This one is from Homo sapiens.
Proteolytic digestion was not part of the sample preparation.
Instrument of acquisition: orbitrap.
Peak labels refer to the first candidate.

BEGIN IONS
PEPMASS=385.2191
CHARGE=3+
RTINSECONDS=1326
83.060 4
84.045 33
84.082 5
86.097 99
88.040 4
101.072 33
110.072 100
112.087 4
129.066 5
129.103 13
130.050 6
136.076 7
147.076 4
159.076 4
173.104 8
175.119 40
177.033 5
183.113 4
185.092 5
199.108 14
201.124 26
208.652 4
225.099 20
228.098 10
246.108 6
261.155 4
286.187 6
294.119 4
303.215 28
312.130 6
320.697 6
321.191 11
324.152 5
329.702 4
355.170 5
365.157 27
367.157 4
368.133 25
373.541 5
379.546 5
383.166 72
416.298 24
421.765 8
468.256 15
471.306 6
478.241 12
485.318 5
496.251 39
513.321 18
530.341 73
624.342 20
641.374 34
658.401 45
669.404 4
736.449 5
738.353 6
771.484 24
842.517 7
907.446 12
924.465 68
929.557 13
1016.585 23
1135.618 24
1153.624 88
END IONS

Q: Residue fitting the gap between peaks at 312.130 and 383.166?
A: A gap of 71.036 fits alanine (A), residue mass 71.037.

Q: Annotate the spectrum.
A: 175.119: y1+; 303.215: y2+; 416.298: y3+; 208.652: y3++; 530.341: y4+; 658.401: y5+; 329.702: y5++; 771.484: y6+; 842.517: y7+; 421.765: y7++; 929.557: y8+; 1016.585: y9+; 225.099: b2+; 312.130: b3+; 383.166: b4+; 496.251: b5+; 738.353: b7+; 286.187: y2-NH3+; 513.321: y4-NH3+; 641.374: y5-NH3+; 321.191: y5-NH3++; 294.119: b3-H2O+; 365.157: b4-H2O+; 478.241: b5-H2O+; 355.170: a4+; 468.256: a5+; 379.546: precursor-NH3+++; 159.076: int. SA; 228.098: int. SSA-H2O; 246.108: int. SSA; 84.045: imm. Q-NH3; 84.082: imm. K-NH3; 86.097: imm. L/I; 101.072: imm. Q; 110.072: imm. H; 112.087: imm. R-NH3

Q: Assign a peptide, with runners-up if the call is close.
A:
* HSSALQNIKR 99%

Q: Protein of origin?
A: Vacuolar protein sorting-associated protein 45 (VPS45, Q9NRW7), residues 363 to 372.

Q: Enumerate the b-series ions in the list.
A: b2, b3, b4, b5 and b7.